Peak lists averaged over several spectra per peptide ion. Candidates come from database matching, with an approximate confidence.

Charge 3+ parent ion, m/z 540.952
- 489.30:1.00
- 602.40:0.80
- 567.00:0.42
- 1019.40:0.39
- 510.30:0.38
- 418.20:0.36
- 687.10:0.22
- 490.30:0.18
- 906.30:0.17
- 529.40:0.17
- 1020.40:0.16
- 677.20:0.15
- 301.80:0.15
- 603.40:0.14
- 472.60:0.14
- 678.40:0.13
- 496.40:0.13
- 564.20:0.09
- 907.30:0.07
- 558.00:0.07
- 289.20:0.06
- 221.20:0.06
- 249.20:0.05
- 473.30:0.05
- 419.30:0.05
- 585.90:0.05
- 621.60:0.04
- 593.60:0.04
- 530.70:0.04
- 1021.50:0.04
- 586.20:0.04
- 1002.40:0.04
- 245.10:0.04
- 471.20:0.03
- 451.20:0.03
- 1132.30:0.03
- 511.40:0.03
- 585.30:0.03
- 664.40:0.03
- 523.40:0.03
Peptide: TFMALLDNLLAENR [high]
Calculated mass: 1619.8341 Da
Intensity explained: 88%
Backbone bonds with an ion: 10 of 13
Organism: Rattus norvegicus
Matched peaks:
* 221.20 = a2
* 245.10 = y4^2
* 249.20 = b2
* 289.20 = y2
* 301.80 = y5^2
* 418.20 = y3
* 419.30 = y3+i
* 451.20 = b4
* 471.20 = y4-18
* 472.60 = y8^2
* 489.30 = y4
* 490.30 = y4+i
* 510.30 = b9^2
* 529.40 = y9^2
* 558.00 = b10-18^2
* 564.20 = b5
* 567.00 = b10^2
* 585.30 = y5-17
* 585.90 = y10^2
* 602.40 = y5 or b11^2
* 621.60 = y11^2
* 677.20 = b6
* 687.10 = y12^2
* 906.30 = b8
* 907.30 = b8+i
* 1002.40 = b9-17
* 1019.40 = b9
* 1020.40 = b9+i

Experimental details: The sample was taken from Rattus norvegicus. The peptide ions were fragmented by CID. The fragment scans are low resolution (about ±0.5 m/z).